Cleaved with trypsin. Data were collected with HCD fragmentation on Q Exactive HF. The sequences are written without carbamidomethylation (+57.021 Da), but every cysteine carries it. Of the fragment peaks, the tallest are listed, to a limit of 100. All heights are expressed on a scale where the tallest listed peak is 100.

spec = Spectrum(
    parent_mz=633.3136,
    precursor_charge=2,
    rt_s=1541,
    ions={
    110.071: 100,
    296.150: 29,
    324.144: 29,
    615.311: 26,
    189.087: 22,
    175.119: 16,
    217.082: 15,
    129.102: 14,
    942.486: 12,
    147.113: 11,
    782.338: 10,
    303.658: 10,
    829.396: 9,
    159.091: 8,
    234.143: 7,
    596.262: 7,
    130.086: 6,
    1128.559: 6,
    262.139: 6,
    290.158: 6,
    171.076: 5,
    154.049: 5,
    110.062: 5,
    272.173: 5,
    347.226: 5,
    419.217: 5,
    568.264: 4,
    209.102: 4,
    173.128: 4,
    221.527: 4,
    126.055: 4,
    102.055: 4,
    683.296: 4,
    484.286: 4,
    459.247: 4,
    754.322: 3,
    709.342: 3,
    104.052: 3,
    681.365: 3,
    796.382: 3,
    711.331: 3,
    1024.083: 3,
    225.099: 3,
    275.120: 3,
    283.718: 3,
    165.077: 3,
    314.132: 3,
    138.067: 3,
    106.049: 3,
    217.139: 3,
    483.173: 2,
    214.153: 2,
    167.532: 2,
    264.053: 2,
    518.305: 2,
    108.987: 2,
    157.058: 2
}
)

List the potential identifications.
HWIGCGAHLSK
Estimated confidence: 0.99

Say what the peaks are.
imm H = 110.071; y1-H2O = 129.102; y1-NH3 = 130.086; y1 = 147.113; imm W = 159.091; internal AH = 209.102; y2 = 234.143; a2 = 296.150; b2 = 324.144; y3 = 347.226; b3-H2O = 419.217; y4 = 484.286; b7 = 782.338; y8 = 829.396; y9 = 942.486; y10 = 1128.559